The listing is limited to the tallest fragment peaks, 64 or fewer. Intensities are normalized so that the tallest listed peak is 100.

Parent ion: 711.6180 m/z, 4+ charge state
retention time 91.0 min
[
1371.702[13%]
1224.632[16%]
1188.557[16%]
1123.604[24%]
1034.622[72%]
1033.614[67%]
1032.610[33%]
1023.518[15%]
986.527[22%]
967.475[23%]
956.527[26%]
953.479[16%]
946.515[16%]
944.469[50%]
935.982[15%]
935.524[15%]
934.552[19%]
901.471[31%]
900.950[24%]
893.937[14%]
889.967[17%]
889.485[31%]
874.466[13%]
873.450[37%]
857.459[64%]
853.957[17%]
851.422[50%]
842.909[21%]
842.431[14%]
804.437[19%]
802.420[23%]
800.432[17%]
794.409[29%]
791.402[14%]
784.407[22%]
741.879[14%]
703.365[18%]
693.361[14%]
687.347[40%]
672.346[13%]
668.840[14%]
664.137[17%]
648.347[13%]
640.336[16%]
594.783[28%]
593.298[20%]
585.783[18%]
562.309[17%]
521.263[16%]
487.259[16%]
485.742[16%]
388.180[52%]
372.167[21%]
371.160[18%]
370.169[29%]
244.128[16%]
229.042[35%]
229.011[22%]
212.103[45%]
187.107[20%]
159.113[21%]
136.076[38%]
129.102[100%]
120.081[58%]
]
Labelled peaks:
* 487.259 = y4
* 802.420 = y6
* 873.450 = y7
* 986.527 = y8
* 1123.604 = y9
* 562.309 = y9++
* 1224.632 = y10
* 1371.702 = y11
* 851.422 = y14++
* 900.950 = y15++
* 944.469 = y16++
* 687.347 = b6
* 800.432 = b7
* 857.459 = b8
* 956.527 = b9
* 784.407 = y6-H2O
* 741.879 = y12-NH3++
* 842.431 = y14-H2O++
* 842.909 = y14-NH3++
* 244.128 = int GVS
* 120.081 = imm. F
Proposed peptide: KLGC[Carbamidomethyl]EVLGVSVDSQFTHLAW[Oxidation]INTPR (75%)
Measured neutral mass: 2842.443 Da

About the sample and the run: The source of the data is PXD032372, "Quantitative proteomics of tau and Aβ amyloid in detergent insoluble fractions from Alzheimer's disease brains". In terms of species, the sample is from Homo sapiens. Sample conditions: material: frontal cortex; clinical group: Alzheimer's disease. Proteolytic enzyme: Lys-N. Instrument used: Orbitrap Eclipse. Fragmentation used: HCD.